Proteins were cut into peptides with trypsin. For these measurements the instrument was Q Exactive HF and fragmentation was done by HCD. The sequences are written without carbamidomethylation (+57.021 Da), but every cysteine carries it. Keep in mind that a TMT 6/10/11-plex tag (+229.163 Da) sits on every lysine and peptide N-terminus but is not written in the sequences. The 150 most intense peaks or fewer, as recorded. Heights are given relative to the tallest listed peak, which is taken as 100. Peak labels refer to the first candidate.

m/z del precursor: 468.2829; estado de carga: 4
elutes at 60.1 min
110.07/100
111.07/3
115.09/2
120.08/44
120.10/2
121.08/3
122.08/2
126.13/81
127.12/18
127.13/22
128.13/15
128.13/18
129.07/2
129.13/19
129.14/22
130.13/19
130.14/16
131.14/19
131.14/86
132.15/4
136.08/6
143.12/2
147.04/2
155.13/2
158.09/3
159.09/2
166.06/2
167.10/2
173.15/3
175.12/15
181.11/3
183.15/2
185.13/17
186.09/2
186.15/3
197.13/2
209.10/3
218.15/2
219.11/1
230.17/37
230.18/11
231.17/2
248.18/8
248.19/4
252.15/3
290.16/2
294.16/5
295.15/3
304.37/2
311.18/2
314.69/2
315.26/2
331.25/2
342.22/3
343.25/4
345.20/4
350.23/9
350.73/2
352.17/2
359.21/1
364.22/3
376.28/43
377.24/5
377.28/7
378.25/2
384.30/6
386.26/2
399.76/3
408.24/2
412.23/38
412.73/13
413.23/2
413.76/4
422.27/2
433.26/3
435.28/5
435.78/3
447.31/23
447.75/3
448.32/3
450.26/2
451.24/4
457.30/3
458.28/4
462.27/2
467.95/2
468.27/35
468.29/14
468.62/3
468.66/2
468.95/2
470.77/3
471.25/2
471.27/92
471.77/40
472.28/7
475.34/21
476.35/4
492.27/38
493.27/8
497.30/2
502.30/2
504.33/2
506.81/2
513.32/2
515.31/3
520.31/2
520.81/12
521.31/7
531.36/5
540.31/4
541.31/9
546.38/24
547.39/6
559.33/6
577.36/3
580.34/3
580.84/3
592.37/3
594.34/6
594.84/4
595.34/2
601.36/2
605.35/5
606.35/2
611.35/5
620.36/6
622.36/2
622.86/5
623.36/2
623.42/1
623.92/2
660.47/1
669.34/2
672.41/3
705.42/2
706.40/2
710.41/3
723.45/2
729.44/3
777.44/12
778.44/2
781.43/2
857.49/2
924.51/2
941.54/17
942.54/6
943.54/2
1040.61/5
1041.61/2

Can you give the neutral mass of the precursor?
It is 1869.102 Da, since (m/z − 1.00728) × 4 gives that value.

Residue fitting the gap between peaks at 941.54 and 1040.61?
The difference is 99.07, which corresponds to valine (V), residue mass 99.07.

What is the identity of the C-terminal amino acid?
K = lysine.

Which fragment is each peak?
{"376.28": "y1+ +K", "475.34": "y2+ +V", "546.38": "y3+ +A", "342.22": "y4++ +H", "314.69": "b3++ +RQN", "364.22": "b4++ +V", "413.76": "b5++ +V", "941.54": "b6+ +D", "471.27": "b6++", "1040.61": "b7+ +V", "520.81": "b7++", "594.34": "b8++ +F", "497.30": "b2-NH3+", "611.35": "b3-NH3+", "710.41": "b4-NH3+", "924.51": "b6-NH3+", "462.27": "b6-H2O++", "468.29": "precursor++++", "181.11": "int. HA-CO", "209.10": "int. HA", "110.07": "imm. H", "120.08": "imm. F", "230.17": "whole tag", "126.13": "reporter", "127.12": "reporter", "127.13": "reporter", "128.13": "reporter", "128.13": "reporter", "129.13": "reporter", "129.14": "reporter", "130.13": "reporter", "130.14": "reporter", "131.14": "reporter", "131.14": "reporter", "111.07": "imm. H 13C", "121.08": "imm. F 13C", "132.15": "reporter 13C", "231.17": "whole tag 13C", "377.28": "y1+ 13C", "471.77": "b6++ 13C", "472.28": "b6++ 13C2", "476.35": "y2+ 13C", "521.31": "b7++ 13C", "547.39": "y3+ 13C", "594.84": "b8++ 13C", "595.34": "b8++ 13C2", "942.54": "b6+ 13C", "943.54": "b6+ 13C2", "1041.61": "b7+ 13C"}

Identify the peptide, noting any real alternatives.
1. RQNVVDVFHAVK [99%]

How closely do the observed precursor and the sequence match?
By calculation the m/z is 468.2820, which means an error of +1.8 ppm.